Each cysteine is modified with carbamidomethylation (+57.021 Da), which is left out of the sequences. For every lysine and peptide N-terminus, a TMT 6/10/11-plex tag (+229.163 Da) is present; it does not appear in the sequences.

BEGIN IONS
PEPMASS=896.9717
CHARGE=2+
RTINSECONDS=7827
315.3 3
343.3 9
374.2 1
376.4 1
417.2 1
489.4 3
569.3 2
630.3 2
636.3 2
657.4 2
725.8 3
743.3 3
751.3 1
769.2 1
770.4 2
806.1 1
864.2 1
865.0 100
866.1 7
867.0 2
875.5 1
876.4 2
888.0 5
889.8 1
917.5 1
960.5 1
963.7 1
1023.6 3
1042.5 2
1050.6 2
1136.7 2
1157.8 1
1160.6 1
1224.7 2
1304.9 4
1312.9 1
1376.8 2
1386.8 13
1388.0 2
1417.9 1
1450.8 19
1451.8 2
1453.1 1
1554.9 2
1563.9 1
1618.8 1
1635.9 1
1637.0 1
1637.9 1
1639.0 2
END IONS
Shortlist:
1) IPEAEM[+15.9949]AFIELER, very strong
Observed mass: 1791.929 Da
Residues the ladder does not order: P2-E10, L11-R13
Matched peaks: 315.3 [a1], 343.3 [b1], 725.8 [y12++], 888.0 [p-H2O++], 1376.8 [b10], 1450.8 [y12], 1451.8 [y12 iso1]

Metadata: Sampled organism(s): Paratrimastix pyriformis. Conditions of this sample: material: cells; tmt channels: differential centrifugation subcellular fractions (LOPIT). The proteins had been digested by trypsin. Setup: Orbitrap Fusion, CID. Fragments were measured at unit resolution, so match them within 0.5 m/z.